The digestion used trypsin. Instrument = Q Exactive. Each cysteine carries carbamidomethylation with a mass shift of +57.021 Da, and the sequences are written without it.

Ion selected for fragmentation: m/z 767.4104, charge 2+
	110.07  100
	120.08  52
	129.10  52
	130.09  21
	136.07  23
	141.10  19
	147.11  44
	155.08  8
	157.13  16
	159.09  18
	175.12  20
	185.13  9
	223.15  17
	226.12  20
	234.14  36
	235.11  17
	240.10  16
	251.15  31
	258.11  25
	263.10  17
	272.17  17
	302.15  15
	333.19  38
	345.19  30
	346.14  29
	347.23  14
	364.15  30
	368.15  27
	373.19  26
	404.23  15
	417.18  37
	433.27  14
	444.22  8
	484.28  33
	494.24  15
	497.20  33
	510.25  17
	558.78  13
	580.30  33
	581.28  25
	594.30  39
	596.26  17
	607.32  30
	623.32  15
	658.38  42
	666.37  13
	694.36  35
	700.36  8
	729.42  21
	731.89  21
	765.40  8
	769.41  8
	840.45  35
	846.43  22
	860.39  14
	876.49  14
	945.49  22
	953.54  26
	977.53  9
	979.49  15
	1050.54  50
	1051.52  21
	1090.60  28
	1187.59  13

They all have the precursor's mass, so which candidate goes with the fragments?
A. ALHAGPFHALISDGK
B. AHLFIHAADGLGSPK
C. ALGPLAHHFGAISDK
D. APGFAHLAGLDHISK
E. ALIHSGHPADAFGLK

Result: D, APGFAHLAGLDHISK. The b and y ions that match come to 5 for A, 3 for B, 4 for C, 18 for D and 4 for E.

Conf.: high, 99%
Peak annotations: immonium H 110.07, immonium F 120.08, y1-18 129.10, b11 1050.54, y1 147.11, b12(2+) 594.30, y2 234.14, y8 840.45, b7 694.36, y4 484.28, int HL 251.15, a4 345.19, y10 1090.60, b4 373.19, y9 953.54, b6 581.28, y14(2+) 731.89, y1-17 130.09, b3 226.12, a2 141.10, int HL-28 223.15, int PGFAH 510.25, int LA-28 157.13, int PGF 302.15, y3 347.23, a7 666.37, b12 1187.59, int LA 185.13, b5 444.22, b8 765.40, y7 769.41, int PG 155.08